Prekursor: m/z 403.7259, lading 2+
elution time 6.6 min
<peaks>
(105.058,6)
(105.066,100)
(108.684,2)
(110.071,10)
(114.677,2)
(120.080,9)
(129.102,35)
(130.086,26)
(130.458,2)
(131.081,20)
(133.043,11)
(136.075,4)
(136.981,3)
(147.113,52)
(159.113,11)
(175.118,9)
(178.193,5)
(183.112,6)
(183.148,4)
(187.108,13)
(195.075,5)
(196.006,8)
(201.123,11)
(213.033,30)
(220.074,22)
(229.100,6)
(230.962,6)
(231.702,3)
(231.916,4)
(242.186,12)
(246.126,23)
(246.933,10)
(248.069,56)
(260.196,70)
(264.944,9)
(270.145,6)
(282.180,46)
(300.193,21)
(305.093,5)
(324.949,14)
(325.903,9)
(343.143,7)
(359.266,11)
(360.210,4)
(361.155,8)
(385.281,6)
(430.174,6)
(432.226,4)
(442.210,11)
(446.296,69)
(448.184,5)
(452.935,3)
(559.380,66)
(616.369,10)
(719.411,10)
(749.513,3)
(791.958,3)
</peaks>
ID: SC(cam)ISVLK
Probability: 0.50
Also possible: SC(cam)ISVIK (prob. 0.50)
The sequence fits with Ile and with Leu.
Annotation (best match): {"y1": 147.113, "y2": 260.196, "y3": 359.266, "y4": 446.296, "y5": 559.380, "y6": 719.411, "y6^2+": 360.210, "b2": 248.069, "b3": 361.155, "b4": 448.184, "y1-H2O": 129.102, "y1-NH3": 130.086, "y2-H2O": 242.186, "b3-H2O": 343.143, "b4-H2O": 430.174, "a2": 220.074, "int(SV-CO)": 159.113, "int(IS-H2O)": 183.112, "int(SV)": 187.108, "int(IS)": 201.123, "int(ISV-H2O)": 282.180, "int(ISV)": 300.193, "imm(C(cam))": 133.043}

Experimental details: Digestion protease: trypsin. Source instrument: Orbitrap Fusion Lumos.